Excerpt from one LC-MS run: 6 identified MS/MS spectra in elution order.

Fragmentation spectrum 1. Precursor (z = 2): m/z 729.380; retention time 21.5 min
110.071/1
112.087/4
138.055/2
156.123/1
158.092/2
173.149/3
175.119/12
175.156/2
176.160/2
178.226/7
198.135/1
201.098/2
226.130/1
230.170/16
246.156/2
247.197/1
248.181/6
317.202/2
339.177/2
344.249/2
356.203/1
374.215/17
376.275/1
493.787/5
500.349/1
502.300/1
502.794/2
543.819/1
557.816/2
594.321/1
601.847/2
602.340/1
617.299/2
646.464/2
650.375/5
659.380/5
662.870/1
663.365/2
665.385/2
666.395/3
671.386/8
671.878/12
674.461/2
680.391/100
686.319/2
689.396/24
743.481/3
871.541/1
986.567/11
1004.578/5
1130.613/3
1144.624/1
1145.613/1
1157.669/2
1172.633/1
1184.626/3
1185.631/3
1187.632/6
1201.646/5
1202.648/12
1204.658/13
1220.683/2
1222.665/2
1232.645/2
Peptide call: (tmt)-SK(tmt)S(ph)QDQAR
Match confidence: 99%
Could also be: -
Explained intensity: 52%
Peak annotations:
| m/z | ion |
|---|---|
| 112.087 | imm(R-17) |
| 158.092 | y_1-17 |
| 175.119 | y_1 |
| 230.170 | whole tag |
| 246.156 | y_2 |
| 317.202 | b_1 |
| 356.203 | y_3-18 |
| 374.215 | y_3 |
| 493.787 | b_5-98^2 |
| 557.816 | b_6-98^2 |
| 617.299 | y_5 |
| 646.464 | a_2 |
| 674.461 | b_2 |
| 680.391 | precursor-98^2 |
| 686.319 | y_6-98 |
| 743.481 | b_3-98 |
| 871.541 | b_4-98 |
| 986.567 | b_5-98 |

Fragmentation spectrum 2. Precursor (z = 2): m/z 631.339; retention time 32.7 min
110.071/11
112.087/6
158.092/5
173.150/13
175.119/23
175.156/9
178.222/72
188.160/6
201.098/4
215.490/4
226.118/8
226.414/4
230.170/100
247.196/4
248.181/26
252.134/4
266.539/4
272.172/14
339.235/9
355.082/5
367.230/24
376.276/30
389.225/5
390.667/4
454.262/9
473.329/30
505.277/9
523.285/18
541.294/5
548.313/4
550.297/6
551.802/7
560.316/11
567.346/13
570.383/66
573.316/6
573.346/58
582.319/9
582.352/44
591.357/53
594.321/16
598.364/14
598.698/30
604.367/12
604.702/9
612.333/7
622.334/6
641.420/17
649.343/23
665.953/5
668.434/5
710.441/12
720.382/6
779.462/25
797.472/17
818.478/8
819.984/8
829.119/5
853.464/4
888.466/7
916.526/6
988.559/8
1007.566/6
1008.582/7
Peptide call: (tmt)-HSS(ph)APPK(tmt)
Match confidence: 99%
Could also be: -
Explained intensity: 41%
Peak annotations:
| m/z | ion |
|---|---|
| 110.071 | imm(H) |
| 230.170 | whole tag |
| 339.235 | a_1 |
| 367.230 | b_1 |
| 376.276 | y_1 |
| 454.262 | b_2 |
| 473.329 | y_2 |
| 523.285 | b_3-98 |
| 570.383 | y_3 |
| 582.352 | precursor-98^2 |
| 594.321 | b_4-98 |
| 622.334 | precursor-18^2 |
| 641.420 | y_4 |
| 710.441 | y_5-98 |
| 797.472 | y_6-98 |

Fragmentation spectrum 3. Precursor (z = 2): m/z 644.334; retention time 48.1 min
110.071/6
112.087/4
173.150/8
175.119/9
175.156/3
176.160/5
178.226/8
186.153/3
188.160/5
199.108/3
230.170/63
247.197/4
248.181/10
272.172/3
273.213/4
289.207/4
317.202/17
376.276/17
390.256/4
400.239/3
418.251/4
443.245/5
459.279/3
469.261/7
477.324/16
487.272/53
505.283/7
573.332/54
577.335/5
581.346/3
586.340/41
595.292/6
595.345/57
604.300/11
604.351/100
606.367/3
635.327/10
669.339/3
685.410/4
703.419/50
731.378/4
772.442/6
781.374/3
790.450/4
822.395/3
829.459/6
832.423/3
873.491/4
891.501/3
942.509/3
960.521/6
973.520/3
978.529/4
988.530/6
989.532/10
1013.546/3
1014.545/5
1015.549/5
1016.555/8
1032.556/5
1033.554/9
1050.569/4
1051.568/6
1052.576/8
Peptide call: (tmt)-STS(ph)PETK(tmt)
Match confidence: 98%
Could also be: -
Explained intensity: 42%
Peak annotations:
| m/z | ion |
|---|---|
| 230.170 | whole tag |
| 289.207 | a_1 |
| 317.202 | b_1 |
| 376.276 | y_1 |
| 390.256 | a_2 |
| 400.239 | b_2-18 |
| 418.251 | b_2 |
| 477.324 | y_2 |
| 487.272 | b_3-98 |
| 595.345 | precursor-98^2 |
| 606.367 | y_3 |
| 635.327 | precursor-18^2 |
| 685.410 | y_4-18 |
| 703.419 | y_4 |
| 772.442 | y_5-98 |
| 873.491 | y_6-98 |

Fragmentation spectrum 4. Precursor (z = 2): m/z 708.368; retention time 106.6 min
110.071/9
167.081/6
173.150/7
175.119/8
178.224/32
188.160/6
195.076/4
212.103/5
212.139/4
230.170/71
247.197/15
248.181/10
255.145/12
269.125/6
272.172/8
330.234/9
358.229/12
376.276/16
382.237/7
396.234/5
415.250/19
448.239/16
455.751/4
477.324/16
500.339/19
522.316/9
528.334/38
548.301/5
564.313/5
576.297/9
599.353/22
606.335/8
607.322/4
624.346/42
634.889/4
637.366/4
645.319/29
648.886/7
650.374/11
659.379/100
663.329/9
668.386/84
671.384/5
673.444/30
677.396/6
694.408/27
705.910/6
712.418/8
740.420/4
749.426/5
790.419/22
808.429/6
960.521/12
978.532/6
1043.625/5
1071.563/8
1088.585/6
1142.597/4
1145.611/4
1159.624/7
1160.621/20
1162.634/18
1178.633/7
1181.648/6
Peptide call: (tmt)-QGLPS(ph)PPGTPR
Match confidence: 99%
Could also be: -
Explained intensity: 44%
Peak annotations:
| m/z | ion |
|---|---|
| 175.119 | y_1 |
| 230.170 | whole tag |
| 255.145 | y_2-17 |
| 272.172 | y_2 |
| 330.234 | a_1 |
| 358.229 | b_1 |
| 415.250 | b_2 |
| 500.339 | a_3 |
| 528.334 | b_3 |
| 606.335 | y_6-18 |
| 607.322 | y_6-17 |
| 624.346 | y_6 |
| 659.379 | precursor-98^2 |
| 694.408 | b_5-98 |
| 790.419 | y_8-98 |
| 960.521 | y_10-98 |

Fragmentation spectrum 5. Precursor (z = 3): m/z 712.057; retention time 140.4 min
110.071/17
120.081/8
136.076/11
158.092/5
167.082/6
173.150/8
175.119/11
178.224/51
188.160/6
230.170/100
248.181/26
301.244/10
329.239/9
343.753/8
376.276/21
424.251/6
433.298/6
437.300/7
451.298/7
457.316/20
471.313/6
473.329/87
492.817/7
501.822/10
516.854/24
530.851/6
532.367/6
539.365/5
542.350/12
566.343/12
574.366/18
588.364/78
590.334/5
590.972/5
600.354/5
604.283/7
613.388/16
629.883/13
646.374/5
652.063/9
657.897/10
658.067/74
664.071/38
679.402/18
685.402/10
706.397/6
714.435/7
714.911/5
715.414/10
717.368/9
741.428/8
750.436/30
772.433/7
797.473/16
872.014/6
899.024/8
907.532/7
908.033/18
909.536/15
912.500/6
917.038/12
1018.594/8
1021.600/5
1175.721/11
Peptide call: (tmt)-VK(tmt)LNFDM(ox)TAS(ph)PK(tmt)
Match confidence: 99%
Could also be: -
Explained intensity: 40%
Peak annotations:
| m/z | ion |
|---|---|
| 120.081 | imm(F) |
| 230.170 | whole tag |
| 301.244 | a_1 |
| 329.239 | b_1 |
| 343.753 | b_2^2 |
| 376.276 | y_1 |
| 457.316 | b_4^2 |
| 473.329 | y_2 |
| 530.851 | b_5^2 |
| 542.350 | y_3-98 |
| 588.364 | b_6^2 |
| 613.388 | y_4-98 |
| 679.402 | precursor-98^3 |
| 714.435 | y_5-98 |
| 1175.721 | b_6 |

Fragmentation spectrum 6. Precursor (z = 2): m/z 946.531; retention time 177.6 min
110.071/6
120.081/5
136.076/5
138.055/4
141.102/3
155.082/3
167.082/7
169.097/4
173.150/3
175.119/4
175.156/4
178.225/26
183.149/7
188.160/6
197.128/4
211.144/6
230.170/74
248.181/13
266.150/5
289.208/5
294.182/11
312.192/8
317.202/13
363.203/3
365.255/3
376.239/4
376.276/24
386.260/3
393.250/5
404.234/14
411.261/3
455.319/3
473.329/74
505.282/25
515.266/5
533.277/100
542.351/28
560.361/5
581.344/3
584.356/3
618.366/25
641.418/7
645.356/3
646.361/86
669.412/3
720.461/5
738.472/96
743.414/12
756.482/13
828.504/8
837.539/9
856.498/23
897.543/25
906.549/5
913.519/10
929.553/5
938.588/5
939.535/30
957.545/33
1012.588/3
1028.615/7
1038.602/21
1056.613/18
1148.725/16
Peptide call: (tmt)-SSELPLTVPVS(ph)PK(tmt)
Match confidence: 99%
Could also be: -
Explained intensity: 83%
Peak annotations:
| m/z | ion |
|---|---|
| 183.149 | internal LP-28 |
| 197.128 | internal VP |
| 211.144 | internal LP |
| 230.170 | whole tag |
| 289.208 | a_1 |
| 294.182 | internal PLT-18 |
| 312.192 | internal PLT |
| 317.202 | b_1 |
| 376.239 | a_2 |
| 376.276 | y_1 |
| 404.234 | b_2 |
| 411.261 | internal PLTV |
| 455.319 | y_2-18 |
| 473.329 | y_2 |
| 505.282 | a_3 |
| 515.266 | b_3-18 |
| 533.277 | b_3 |
| 542.351 | y_3-98 |
| 618.366 | a_4 |
| 641.418 | y_4-98 |
| 646.361 | b_4 |
| 738.472 | y_5-98 |
| 743.414 | b_5 |
| 828.504 | a_6 |
| 837.539 | y_6-98 |
| 856.498 | b_6 |
| 897.543 | precursor-98^2 |
| 929.553 | a_7 |
| 938.588 | y_7-98 |
| 939.535 | b_7-18 |
| 957.545 | b_7 |
| 1028.615 | a_8 |
| 1038.602 | b_8-18 |
| 1056.613 | b_8 |
| 1148.725 | y_9-98 |

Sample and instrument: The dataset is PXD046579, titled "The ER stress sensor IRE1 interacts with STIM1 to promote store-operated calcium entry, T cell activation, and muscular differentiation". Sample: Mus musculus. Phosphoproteomic comparison of IRE1 knockout mouse embryonic fibroblasts with knockout cells re-expressing HA-tagged IRE1, grown in 25 mM glucose medium. Biological replicates of both genotypes were TMT-labelled, pooled and analysed in a single multiplexed run after phosphopeptide enrichment. Protease used: trypsin. Mass spectrometer Orbitrap Fusion Lumos, fragmentation HCD.